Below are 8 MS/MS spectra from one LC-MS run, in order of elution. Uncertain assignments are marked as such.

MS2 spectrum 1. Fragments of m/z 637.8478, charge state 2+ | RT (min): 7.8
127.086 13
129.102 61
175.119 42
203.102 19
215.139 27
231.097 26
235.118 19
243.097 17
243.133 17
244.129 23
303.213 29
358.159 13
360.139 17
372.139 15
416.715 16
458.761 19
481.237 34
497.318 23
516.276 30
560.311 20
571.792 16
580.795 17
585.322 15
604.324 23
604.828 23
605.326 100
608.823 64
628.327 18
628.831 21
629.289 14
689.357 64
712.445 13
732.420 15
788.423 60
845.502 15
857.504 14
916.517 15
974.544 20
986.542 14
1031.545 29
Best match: LEDKVEQEKR picked at isotope +1 (confidence 90%)
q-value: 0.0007 | Source protein: GTPase IMAP family member 4 (GIMAP4, Q9NUV9) | Order taken from the database: Q7-E8
What each peak is: y5 689.357 | y6 788.423 | y1 175.119 | y8²⁺ 516.276 | y8 1031.545 | y2 303.213 | a2 215.139 | int(DK) 244.129 | precursor-NH3²⁺ 628.831 | y4 560.311 | y7²⁺ 458.761 | precursor-H2O²⁺ 628.327 | y9²⁺ 580.795 | b2 243.133 | y9-H2O²⁺ 571.792 | b5 585.322 | y7 916.517 | b3 358.159

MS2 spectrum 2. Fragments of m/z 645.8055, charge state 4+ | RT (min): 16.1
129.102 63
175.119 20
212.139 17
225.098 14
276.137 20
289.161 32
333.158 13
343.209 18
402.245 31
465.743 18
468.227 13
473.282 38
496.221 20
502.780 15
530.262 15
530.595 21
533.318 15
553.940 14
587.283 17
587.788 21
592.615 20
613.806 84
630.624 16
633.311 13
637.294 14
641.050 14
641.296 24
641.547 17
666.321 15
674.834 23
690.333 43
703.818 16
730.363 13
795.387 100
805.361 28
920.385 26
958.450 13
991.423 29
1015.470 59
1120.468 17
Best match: FRTKPQGDQDTGKEADDGC(cam)ALGGR picked at isotope +1 (confidence 99%)
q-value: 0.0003 | Source protein: Pentatricopeptide repeat-containing protein 1, mitochondrial (PTCD1, O75127) | Order taken from the database: F1-K4, P5-D8, Q9-D10, T11-G12
What each peak is: y7 690.333 | y5 473.282 | y3 289.161 | y4 402.245 | y10 991.423 | y8 805.361 | y9 920.385 | precursor-NH3⁴⁺ 641.296 | b14³⁺ 13C 530.595 | b10²⁺ 13C 587.788 | y1 175.119 | b8²⁺ 465.743 | b10²⁺ 587.283 | precursor-NH3⁴⁺ 13C 641.547 | y11 1120.468 | b17³⁺ 630.624 | y14²⁺ 703.818 | b14³⁺ 530.262 | b12²⁺ 666.321 | b4 533.318 | precursor-H2O⁴⁺ 641.050 | b15³⁺ 553.940 | b13²⁺ 730.363 | y6 633.311

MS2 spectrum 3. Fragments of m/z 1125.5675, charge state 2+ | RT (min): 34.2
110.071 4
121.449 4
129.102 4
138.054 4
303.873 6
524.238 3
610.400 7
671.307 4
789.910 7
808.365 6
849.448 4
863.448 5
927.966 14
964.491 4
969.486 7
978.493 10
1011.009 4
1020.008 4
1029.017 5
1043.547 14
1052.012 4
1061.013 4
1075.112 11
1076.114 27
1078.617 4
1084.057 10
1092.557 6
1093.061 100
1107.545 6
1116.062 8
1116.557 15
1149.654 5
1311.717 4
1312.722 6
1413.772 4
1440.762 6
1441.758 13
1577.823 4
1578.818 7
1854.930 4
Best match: ILLRNPGN(deam)QAAYEHFETM(ox)K picked at isotope +1 (confidence 50%) or ILLRNPGNQ(deam)AAYEHFETM(ox)K picked at isotope +1 (confidence 30%)
What each peak is, assuming the first: precursor-CH4SO²⁺ 1093.061 | precursor-NH3²⁺ 1116.557 | b16²⁺ 927.966 | b13 1441.758 | b17²⁺ 978.493 | precursor-H2O²⁺ 1116.062 | b14²⁺ 789.910 | b14 1578.818 | b17-H2O²⁺ 969.486 | b5 610.400 | y6 808.365 | b12 1312.722 | b11 1149.654 | b15²⁺ 863.448 | b16 1854.930 | Imm-H 110.071 | y1-H2O 129.102 | y5 671.307 | b10 1078.617 | b18²⁺ 1052.012 | y4 524.238

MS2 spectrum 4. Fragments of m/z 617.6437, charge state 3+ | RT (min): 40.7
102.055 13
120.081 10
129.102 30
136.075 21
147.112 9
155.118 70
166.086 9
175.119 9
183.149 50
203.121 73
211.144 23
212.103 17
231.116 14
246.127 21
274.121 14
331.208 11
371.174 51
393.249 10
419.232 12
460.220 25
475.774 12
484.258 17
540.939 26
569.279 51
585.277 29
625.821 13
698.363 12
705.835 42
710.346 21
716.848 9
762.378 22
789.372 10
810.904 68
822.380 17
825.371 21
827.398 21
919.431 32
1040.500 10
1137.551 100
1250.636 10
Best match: unknown

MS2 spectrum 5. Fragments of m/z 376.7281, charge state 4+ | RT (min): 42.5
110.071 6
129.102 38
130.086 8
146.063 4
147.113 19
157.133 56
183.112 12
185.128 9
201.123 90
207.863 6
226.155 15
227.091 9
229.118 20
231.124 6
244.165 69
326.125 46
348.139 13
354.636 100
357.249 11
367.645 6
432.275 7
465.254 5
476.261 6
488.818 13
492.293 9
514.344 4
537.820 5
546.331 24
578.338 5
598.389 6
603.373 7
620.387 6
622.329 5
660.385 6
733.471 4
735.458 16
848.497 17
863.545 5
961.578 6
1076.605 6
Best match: ALDLN(deam)LKHQILPK (confidence 99%)
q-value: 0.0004 | Source protein: Cytochrome b-c1 complex subunit 7 (UQCRB, P14927) | Order taken from the database: A1-L2, D3-L4, K7-H8, Q9-I10
What each peak is: y2 244.165 | a2 157.133 | y1-H2O 129.102 | y9²⁺ 546.331 | y1 147.113 | y2-H2O 226.155 | y8²⁺ 488.818 | y3 357.249 | b2 185.128 | int(HQIL) 492.293 | y1-NH3 130.086 | y7²⁺ 432.275 | y5 598.389 | y11²⁺ 660.385 | Imm-H 110.071 | y9-NH3²⁺ 537.820 | y7 863.545

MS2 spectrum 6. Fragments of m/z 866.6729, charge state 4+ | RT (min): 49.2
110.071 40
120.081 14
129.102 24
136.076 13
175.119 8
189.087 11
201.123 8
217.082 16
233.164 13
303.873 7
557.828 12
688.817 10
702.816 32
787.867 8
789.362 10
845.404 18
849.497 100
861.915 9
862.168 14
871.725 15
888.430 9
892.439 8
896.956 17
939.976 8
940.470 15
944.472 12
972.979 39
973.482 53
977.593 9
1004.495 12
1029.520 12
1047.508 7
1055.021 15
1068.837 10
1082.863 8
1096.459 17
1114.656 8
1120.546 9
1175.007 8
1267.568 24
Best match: SESEEKVVTYDHIGPNVC(cam)MGDHKPVFLAFR picked at isotope +2 (confidence 90%)
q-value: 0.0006 | Source protein: Inositol polyphosphate-5-phosphatase A (INPP5A, Q14642) | Order taken from the database: S1-E2, S3-V7, T9-D11, P15-D21, P24-F29
What each peak is: y7 849.497 | y17²⁺ 13C 973.482 | Imm-H 110.071 | y17²⁺ 972.979 | b12²⁺ 702.816 | b11 1267.568 | b2 217.082 | b23³⁺ 871.725 | precursor-NH3⁴⁺ 13C 862.168 | Imm-F 120.081 | Imm-Y 136.076 | y18²⁺ 1029.520 | y16²⁺ 944.472 | y9²⁺ 557.828 | a2 189.087 | b7 789.362 | b8 888.430 | y8 977.593 | precursor-NH3⁴⁺ 861.915 | y1 175.119 | y9 1114.656 | int(VT) 201.123 | b14²⁺ 787.867

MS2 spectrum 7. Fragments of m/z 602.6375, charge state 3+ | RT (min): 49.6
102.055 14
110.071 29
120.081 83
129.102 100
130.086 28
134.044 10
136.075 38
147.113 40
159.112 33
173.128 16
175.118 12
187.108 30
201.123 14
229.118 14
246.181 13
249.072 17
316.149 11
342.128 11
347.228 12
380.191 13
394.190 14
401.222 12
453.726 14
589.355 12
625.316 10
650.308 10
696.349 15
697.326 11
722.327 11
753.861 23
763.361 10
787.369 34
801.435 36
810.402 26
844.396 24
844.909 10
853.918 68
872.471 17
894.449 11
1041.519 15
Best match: VSLDVNHFAPDELTVK with a sodium ion in place of a proton (+21.982 Da) (unlocalised) (confidence 90%)
Source protein: Heat shock protein beta-1 (HSPB1, P04792)
What each peak is: y1-H2O 129.102 | Imm-F 120.081 | y15²⁺ 853.918 | y1 147.113 | y7 801.435 | b7 787.369 | a2 159.112 | b2 187.108 | Imm-H 110.071 | y1-NH3 130.086 | y14²⁺ 810.402 | y13²⁺ 753.861 | y8 872.471 | int(SL-CO) 173.128 | int(SL) 201.123 | b7²⁺ 394.190 | Imm-E 102.055 | y2 246.181 | y7²⁺ 401.222 | y5 589.355 | y3 347.228 | int(PDE) 342.128 | y15-H2O²⁺ 844.909 | b6 650.308

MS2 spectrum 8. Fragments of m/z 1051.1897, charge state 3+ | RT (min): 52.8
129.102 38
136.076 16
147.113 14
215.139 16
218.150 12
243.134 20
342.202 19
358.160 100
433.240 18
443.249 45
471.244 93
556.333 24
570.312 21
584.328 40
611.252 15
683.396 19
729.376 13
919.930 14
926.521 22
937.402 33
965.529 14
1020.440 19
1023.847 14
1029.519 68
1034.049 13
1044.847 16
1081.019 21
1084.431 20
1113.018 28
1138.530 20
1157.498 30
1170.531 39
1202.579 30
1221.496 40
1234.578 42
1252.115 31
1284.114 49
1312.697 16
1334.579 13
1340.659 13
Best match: LEDLIVKDGLTDVYNKIHM(ox)GSC(cam)AENTAK picked at isotope +1 (confidence 99%)
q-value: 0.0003 | Source protein: Acetyl-CoA acetyltransferase, mitochondrial (ACAT1, P24752) | Order taken from the database: L1-E2, G9-D12, V13-K16, G20-E24, N25-T26
What each peak is: b3 358.160 | b4 471.244 | precursor-CH4SO³⁺ 1029.519 | y23²⁺ 1284.114 | a4 443.249 | y22²⁺ 1234.578 | y11 1221.496 | b5 584.328 | y21²⁺ 1170.531 | y1-H2O 129.102 | y9 937.402 | y23-CH4SO²⁺ 1252.115 | y11-CH4SO 1157.498 | y22-CH4SO²⁺ 1202.579 | y20²⁺ 1113.018 | a5 556.333 | b8 926.521 | y20-CH4SO²⁺ 1081.019 | y21-CH4SO²⁺ 1138.530 | y10 1084.431 | b2 243.134 | int(DLI) 342.202 | y10-CH4SO 1020.440 | b6 683.396 | y4 433.240 | a2 215.139 | Imm-Y 136.076 | b12 1312.697 | precursor-H2O³⁺ 1044.847 | y11²⁺ 611.252 | y16²⁺ 919.930 | b17²⁺ 965.529 | y1 147.113 | b18²⁺ 1034.049 | y12 1334.579 | y24²⁺ 1340.659 | y2 218.150

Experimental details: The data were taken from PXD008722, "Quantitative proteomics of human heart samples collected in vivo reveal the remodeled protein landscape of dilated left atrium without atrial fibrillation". Origin (species): Homo sapiens. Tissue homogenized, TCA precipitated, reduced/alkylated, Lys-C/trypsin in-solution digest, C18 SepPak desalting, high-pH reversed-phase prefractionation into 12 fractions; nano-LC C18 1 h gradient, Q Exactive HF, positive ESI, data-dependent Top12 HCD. Cleaved with trypsin. How were the ions fragmented? By HCD.